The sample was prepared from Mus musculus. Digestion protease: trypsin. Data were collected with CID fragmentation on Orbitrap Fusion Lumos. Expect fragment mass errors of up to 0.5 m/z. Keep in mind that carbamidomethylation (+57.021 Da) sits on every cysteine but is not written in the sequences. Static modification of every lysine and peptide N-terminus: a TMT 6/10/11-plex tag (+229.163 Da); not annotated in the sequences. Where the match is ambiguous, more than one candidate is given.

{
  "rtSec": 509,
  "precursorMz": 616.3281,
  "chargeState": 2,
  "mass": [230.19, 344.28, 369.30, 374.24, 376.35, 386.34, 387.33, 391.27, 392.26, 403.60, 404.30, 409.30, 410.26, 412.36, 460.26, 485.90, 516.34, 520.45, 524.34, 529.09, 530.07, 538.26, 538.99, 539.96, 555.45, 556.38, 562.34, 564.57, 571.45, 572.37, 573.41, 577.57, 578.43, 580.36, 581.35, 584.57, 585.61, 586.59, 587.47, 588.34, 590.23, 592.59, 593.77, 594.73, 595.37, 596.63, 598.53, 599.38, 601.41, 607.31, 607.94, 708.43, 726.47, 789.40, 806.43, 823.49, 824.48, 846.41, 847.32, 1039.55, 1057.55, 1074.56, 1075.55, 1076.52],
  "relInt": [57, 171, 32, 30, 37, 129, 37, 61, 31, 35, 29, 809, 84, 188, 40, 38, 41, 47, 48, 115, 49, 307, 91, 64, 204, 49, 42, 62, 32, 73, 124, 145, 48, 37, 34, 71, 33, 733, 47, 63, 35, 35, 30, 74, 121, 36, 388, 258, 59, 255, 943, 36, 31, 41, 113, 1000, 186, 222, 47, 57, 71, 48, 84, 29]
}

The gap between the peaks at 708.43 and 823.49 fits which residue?
The gap comes to 115.06. The residue that fits is aspartate (D), residue mass 115.03.

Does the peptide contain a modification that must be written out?
No.

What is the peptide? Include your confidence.
RGHQDFSR (prob. 99%)

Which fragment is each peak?
409.30 y3, 524.34 y4, 789.40 y6, 846.41 y7, 386.34 b1, 580.36 b3, 708.43 b4, 823.49 b5, 412.36 b5(2+), 1057.55 b7, 391.27 y3-H2O, 562.34 b3-H2O, 806.43 b5-NH3, 1039.55 b7-H2O, 607.31 precursor-H2O(2+), 387.33 b1 13C, 410.26 y3 13C, 824.48 b5 13C, 847.32 y7 13C

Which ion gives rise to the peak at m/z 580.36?
m/z 580.36, ion b3, the first 3 residues (RGH), charge 1+.

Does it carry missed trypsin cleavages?
Number missed: 1, directly after R1.

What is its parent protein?
Cytoskeleton-associated protein 4 (Ckap4, Q8BMK4), residues 118 to 125.